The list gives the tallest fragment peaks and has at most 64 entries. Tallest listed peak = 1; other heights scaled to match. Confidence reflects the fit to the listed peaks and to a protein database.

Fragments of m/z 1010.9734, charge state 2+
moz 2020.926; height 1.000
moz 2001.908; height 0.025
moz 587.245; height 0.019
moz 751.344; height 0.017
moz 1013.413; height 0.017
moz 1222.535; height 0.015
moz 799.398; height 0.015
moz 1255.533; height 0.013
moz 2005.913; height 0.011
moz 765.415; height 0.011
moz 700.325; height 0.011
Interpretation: HGC[+71.0371]AFLVDEVQTGGGC[+71.0371]TGK
Conf.: uncertain, 60%
Competing matches: none found
Marked peaks:
* 2020.926 = p+
* 587.245 = b5+
* 751.344 = y8+
* 1222.535 = y12+
* 799.398 = b7+
* 700.325 = b6+

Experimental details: The sample under study is from Homo sapiens. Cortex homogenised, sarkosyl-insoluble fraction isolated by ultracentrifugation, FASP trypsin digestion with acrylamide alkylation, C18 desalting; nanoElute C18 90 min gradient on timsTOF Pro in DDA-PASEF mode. Conditions of this sample: material: cerebral cortex; clinical group: chronic traumatic encephalopathy; extract: sarkosyl-insoluble fraction. Proteolysis: trypsin. The experiment used timsTOF Pro as its mass spectrometer.